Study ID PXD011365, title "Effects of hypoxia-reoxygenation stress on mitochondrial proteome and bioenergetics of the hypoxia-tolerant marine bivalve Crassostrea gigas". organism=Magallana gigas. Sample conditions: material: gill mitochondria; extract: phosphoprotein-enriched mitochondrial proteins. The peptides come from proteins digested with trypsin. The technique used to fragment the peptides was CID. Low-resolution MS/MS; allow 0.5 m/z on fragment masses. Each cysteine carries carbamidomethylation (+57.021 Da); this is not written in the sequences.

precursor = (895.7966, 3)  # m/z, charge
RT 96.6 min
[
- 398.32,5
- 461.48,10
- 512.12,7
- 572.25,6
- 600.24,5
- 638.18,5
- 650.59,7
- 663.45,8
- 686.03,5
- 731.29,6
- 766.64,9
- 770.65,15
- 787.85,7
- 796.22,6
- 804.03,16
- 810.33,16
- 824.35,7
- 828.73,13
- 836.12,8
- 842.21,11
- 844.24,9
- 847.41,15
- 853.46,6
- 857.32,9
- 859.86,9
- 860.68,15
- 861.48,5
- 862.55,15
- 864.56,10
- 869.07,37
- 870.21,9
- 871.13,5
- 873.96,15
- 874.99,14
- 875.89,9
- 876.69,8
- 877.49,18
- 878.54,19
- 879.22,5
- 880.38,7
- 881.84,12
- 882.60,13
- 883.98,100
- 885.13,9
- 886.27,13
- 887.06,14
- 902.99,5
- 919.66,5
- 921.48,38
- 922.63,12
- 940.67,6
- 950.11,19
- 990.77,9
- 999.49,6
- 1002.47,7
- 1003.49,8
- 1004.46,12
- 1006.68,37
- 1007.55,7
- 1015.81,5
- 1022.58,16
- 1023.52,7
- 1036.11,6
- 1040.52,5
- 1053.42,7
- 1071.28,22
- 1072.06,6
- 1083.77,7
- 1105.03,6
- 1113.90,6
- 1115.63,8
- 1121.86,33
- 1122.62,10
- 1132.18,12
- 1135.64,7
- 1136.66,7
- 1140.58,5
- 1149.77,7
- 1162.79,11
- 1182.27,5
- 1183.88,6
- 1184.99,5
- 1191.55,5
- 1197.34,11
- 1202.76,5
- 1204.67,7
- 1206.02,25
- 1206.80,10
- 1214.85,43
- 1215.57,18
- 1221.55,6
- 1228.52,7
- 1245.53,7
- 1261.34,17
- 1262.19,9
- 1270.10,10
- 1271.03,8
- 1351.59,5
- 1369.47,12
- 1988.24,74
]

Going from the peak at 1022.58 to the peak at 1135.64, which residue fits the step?
The interval measures 113.06 and matches leucine or isoleucine (L/I), residue mass 113.08.

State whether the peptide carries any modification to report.
No, none to report.

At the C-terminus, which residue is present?
Lysine [K].

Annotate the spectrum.
ion	m/z
y15-H2O^2 or y15-NH3^2	883.98
y20^2	1214.85
y8	921.48
y17^2	1006.68
y19^2	1121.86
y18^2	1071.28
y16^2	950.11
b21-H2O^2	1261.34
y20^3	810.33
y9	1022.58
y13^2	770.65
b14-H2O^2	873.96
y8 isotope	922.63
y9-H2O	1004.46
b20-H2O^2	1197.34
y8^2	461.48
a8	1003.49
y7	824.35
y10	1135.64
y9 isotope	1023.52
b19^2	1149.77
b18-H2O^2	1105.03
b17-H2O^2	1040.52
b19-H2O^2	1140.58

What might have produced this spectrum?
EQWTELDEDKLYLTPHVEAIKK, 0.99

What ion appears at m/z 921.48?
The identity of the m/z 921.48 peak is y8: the last 8 residues (PHVEAIKK), charge 1+.